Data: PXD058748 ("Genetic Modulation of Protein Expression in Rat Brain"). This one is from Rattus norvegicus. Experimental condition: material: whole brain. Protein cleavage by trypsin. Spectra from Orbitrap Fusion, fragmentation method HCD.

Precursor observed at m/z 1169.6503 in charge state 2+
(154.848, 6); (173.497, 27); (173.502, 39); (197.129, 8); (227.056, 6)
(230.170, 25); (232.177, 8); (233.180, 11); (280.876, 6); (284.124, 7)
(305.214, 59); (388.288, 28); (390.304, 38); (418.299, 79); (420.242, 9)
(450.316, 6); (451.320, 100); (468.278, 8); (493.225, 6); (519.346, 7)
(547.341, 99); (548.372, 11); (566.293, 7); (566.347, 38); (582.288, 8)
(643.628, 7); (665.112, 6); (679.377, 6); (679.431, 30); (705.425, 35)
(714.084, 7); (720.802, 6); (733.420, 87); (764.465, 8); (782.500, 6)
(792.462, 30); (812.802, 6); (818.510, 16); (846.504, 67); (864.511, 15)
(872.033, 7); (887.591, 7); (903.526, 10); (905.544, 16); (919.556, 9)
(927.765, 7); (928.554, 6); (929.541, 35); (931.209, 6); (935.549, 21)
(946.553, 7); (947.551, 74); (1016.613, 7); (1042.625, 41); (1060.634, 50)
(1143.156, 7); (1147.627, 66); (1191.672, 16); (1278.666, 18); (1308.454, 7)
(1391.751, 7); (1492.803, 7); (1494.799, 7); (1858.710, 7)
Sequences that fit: {"(+304.21)-LEWLTLMPDAANLDK(+304.21)": "99%"}
Modifications: a TMTpro tag on the N-terminus and a TMTpro tag on K15
Monoisotopic mass: 2337.2899 Da
Precursor mass error: -1.7 ppm
Matched intensity: 72%
Neutral mass: 2337.286 Da
Fragment annotation: {"451.320": "y1", "547.341": "b2", "733.420": "b3", "418.299": "b1", "947.551": "b5", "846.504": "b4", "1147.627": "y8", "305.214": "intact tag", "1060.634": "b6", "1042.625": "b6-H2O", "390.304": "a1", "566.347": "y2", "705.425": "a3", "929.541": "b5-H2O", "679.431": "y3", "935.549": "y6", "1278.666": "y9", "1191.672": "b7", "818.510": "a4", "864.511": "y5", "919.556": "a5", "582.288": "int. PDAANL", "1492.803": "y11", "1391.751": "y10", "519.346": "a2", "284.124": "int. PDA"}